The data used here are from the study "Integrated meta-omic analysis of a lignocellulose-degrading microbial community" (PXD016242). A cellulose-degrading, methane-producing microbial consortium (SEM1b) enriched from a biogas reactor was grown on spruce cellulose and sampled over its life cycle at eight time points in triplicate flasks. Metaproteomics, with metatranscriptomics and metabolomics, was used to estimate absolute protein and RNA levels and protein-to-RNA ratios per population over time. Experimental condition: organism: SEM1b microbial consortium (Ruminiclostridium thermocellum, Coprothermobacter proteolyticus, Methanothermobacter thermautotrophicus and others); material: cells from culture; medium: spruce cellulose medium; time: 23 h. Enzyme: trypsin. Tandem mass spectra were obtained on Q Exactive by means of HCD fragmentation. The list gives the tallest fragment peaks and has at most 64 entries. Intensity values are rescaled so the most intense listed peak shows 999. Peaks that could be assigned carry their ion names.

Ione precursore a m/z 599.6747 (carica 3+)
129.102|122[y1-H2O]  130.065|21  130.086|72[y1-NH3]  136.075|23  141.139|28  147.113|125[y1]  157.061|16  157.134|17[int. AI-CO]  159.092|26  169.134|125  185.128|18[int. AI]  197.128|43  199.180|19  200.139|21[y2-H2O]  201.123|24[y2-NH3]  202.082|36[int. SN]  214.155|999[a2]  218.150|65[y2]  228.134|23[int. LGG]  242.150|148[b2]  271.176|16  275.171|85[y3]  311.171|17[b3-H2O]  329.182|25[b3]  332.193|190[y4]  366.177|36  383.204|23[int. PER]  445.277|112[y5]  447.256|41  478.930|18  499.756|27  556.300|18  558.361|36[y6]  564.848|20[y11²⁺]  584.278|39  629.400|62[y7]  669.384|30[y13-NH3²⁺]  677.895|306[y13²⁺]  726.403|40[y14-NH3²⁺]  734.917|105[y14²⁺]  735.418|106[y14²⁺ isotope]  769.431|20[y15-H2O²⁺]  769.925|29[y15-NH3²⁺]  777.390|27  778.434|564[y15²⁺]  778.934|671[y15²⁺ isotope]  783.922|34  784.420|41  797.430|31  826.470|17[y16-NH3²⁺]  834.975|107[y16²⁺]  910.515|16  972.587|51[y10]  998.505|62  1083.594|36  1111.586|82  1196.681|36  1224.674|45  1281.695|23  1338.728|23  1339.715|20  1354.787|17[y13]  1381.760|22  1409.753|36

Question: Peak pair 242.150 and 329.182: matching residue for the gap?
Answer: Spacing 87.032 -> serine (S), residue mass 87.032.

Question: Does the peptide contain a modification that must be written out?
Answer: Yes, record carbamidomethylation on the N-terminus.

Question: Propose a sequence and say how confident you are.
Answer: [+57.0215]-ALSNPERPFVAILGGAK, fairly high

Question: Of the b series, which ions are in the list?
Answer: b2 and b3.

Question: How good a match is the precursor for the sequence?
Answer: Referenced to the computed m/z of 599.6721, the error is +4.3 ppm.